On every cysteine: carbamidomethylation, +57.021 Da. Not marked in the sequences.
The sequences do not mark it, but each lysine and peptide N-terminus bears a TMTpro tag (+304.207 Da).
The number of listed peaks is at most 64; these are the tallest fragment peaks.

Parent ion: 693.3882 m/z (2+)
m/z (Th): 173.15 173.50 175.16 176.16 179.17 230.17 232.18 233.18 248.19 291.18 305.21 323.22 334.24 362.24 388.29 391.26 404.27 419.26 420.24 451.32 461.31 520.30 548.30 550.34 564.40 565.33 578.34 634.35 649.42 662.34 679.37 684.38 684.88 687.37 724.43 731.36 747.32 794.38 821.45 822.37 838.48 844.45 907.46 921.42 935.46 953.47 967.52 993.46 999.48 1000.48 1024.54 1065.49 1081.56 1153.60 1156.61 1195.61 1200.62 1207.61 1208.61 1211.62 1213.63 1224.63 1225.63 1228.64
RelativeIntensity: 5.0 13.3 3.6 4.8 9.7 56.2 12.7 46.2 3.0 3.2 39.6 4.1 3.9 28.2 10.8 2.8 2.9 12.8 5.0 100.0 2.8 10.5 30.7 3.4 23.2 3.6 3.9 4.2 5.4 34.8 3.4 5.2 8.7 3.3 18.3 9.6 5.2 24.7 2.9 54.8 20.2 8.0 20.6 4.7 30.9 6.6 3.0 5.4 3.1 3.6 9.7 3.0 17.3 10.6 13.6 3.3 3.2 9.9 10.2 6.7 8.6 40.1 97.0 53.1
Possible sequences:
#1 GGENCIK: 99%
Modified residues: only the fixed ones
Calculated monoisotopic mass: 1384.7630 Da
Error: -0.8 ppm
Explained intensity: 48%
Neutral mass: 1384.762 Da
Order taken from the database: none
Peak assignments: {"451.32": "y1", "822.37": "b5", "305.21": "tag ion", "662.34": "b4", "935.46": "b6", "548.30": "b3", "362.24": "b1", "794.38": "a5", "564.40": "y2", "907.46": "a6", "838.48": "y4", "724.43": "y3", "419.26": "b2", "520.30": "a3", "1024.54": "y6", "684.88": "precursor-NH3²⁺", "684.38": "precursor-H2O²⁺", "634.35": "a4", "334.24": "a1", "967.52": "y5", "821.45": "y4-NH3", "391.26": "a2"}

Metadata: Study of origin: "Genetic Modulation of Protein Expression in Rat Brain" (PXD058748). Taxonomy: Rattus norvegicus. Digestion enzyme: trypsin. Acquisition details: instrument Orbitrap Fusion, fragmentation HCD.